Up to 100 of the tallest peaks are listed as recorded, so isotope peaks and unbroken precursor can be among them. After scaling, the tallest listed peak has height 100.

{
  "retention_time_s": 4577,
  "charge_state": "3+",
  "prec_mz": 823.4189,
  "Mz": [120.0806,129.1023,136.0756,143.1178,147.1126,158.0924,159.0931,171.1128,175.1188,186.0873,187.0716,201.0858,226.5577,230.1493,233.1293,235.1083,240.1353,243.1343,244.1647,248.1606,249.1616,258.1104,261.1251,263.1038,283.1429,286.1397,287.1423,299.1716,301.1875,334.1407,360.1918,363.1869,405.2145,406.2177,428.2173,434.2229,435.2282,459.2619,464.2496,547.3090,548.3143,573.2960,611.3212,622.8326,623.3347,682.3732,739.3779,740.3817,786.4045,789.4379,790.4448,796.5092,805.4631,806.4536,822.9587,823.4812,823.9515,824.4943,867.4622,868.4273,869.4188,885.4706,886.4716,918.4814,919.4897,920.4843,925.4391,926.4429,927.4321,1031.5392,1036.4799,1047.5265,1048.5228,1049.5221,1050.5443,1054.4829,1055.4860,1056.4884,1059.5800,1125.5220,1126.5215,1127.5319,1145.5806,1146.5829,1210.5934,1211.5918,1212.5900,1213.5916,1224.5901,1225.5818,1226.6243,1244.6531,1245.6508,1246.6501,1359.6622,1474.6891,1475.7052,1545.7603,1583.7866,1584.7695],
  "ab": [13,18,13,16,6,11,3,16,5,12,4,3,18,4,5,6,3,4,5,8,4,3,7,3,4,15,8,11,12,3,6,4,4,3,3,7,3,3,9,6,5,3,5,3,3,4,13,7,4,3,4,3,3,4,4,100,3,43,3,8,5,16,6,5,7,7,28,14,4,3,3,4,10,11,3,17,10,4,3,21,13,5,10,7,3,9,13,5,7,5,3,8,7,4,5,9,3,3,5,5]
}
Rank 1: NALEETKVPYVVAEGEGAFYGPK
Chance of being right: 99%
Alternatives: none found
PTMs: none | Theoretical neutral mass: 2467.2271 Da | Precursor mass error: +3.1 ppm | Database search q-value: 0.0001 | Protein: Threonine--tRNA ligase (thrS, H9UC13) | Residues: 445-467 | Species: Fervidobacterium pennivorans | Measured neutral mass: 2467.235 Da | Order not fixed by the main ion series: N1-A2, E5-K7, P9-Y10, G17-A18
Annotated peaks: y1 147.1126 | y2 244.1647 | y3 301.1875 | y4 464.2496 | y5 611.3212 | y7 739.3779 | y8 868.4273 | y9 925.4391 | y10 1054.4829 | y11 1125.5220 | y12 1224.5901 | y15 1583.7866 | b2 186.0873 | b3 299.1716 | b4 428.2173 | b7 786.4045 | b8 885.4706 | b10 1145.5806 | b10++ 573.2960 | b11 1244.6531 | b11++ 622.8326 | y1-H2O 129.1023 | y10-H2O 1036.4799 | b8-H2O 867.4622 | b11-H2O 1226.6243 | a2 158.0924 | int. EG 187.0716 | int. AE 201.0858 | int. TK 230.1493 | int. PY-CO 233.1293 | int. LE 243.1343 | int. AEG 258.1104 | int. PY 261.1251 | int. VPY 360.1918 | int. VPYV 459.2619 | imm(F) 120.0806 | imm(Y) 136.0756 | b11++ isotope 623.3347 | y7 isotope 740.3817 | b8 isotope 886.4716 | y9 isotope 926.4429 | y10 isotope 1055.4860 | y10 2nd isotope 1056.4884 | y11 isotope 1126.5215 | y11 2nd isotope 1127.5319 | b10 isotope 1146.5829 | b11 isotope 1245.6508 | b11 2nd isotope 1246.6501
Further peaks fit a co-eluting peptide: VADFYEEEILADTK, 2+, precursor 821.90. Ions: b2 171.1128 | y2 248.1606 | b3 286.1397 | y3 363.1869 | y4 434.2229 | y5 547.3090 | y7 789.4379 | y8 918.4814 | y9 1047.5265

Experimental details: Source organism: Fervidobacterium pennivorans DSM 9078. Sample conditions: strain: DSM 9078; genome: CP003260. The proteins were cleaved with trypsin. Acquisition instrument: Orbitrap Exploris 480.